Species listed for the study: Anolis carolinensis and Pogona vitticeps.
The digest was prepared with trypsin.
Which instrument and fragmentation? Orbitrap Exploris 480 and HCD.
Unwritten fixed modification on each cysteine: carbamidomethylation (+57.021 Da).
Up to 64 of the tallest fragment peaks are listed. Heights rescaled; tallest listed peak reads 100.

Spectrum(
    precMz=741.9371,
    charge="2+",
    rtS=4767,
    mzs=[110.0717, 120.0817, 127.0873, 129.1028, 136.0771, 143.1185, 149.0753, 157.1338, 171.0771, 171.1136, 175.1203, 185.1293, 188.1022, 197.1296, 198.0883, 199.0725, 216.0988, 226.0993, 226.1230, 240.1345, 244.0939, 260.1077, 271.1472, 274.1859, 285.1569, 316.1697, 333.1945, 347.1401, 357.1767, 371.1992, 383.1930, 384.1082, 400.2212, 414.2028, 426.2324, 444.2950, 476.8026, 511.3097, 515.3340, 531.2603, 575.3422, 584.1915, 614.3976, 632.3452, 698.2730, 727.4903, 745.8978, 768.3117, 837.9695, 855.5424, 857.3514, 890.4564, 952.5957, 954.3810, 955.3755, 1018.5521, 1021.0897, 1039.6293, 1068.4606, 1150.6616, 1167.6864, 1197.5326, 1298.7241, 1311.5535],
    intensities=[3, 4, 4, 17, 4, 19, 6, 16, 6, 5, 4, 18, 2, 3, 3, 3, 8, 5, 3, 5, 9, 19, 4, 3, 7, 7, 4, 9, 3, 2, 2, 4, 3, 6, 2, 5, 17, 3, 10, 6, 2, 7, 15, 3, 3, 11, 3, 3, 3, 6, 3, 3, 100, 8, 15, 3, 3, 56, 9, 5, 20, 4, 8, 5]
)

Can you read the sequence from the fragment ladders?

The precursor has m/z 741.9371 and charge 2+, which gives a neutral mass of 1481.860 Da.

We read the y series from the C-terminus, starting from water plus a proton (19.018):
y1 175.1203: +156.1025 = R
y2 274.1859: +99.0656 = V
y4 444.2950: +170.1091 = a gap that may be A + V, or G + L/I (this step gives no order)
y5 515.3340: +71.0390 = A
y6 614.3976: +99.0636 = V
y7 727.4903: +113.0927 = L/I
y8 855.5424: +128.0521 = Q
y9 952.5957: +97.0533 = P
y10 1039.6293: +87.0336 = S
y11 1167.6864: +128.0571 = Q
y12 1298.7241: +131.0377 = M
Remainder from the last y ion to MH+: 184.14 = unidentified residues

b fragments, read from the N-terminus, starting with one proton (1.007):
b2 185.1293: +184.1220 = a gap that may be A + L/I (this step gives no order)
b3 316.1697: +131.0404 = M
b5 531.2603: +215.0906 = a gap that may be N + T, or Q + S (this step gives no order)

What the steps support is {184.1220}MQSPQLVA{170.1091}VR; they leave the rest open. Each L may be isoleucine.

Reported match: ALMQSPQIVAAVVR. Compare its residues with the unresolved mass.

184.1220 Da is AL, whose residues add up to 184.121.
170.1091 Da is AV, whose residues add up to 170.106.
Whole peptide: calculated 1481.839 Da, measured 1481.860.

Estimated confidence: 0.90
Peak assignments:
143.1185  int(VA-CO)
157.1338  a2
171.1136  int(VA)
175.1203  y1
185.1293  b2
188.1022  int(QS-CO)
198.0883  int(QS-H2O)
216.0988  int(QS)
260.1077  int(MQ)
274.1859  y2
316.1697  b3
347.1401  int(MQS)
426.2324  int(SPQI)
444.2950  y4
476.8026  y9++
511.3097  y10-H2O++
515.3340  y5
531.2603  b5
575.3422  y11-H2O++
614.3976  y6
727.4903  y7
855.5424  y8
952.5957  y9
1039.6293  y10
1150.6616  y11-NH3
1167.6864  y11
1298.7241  y12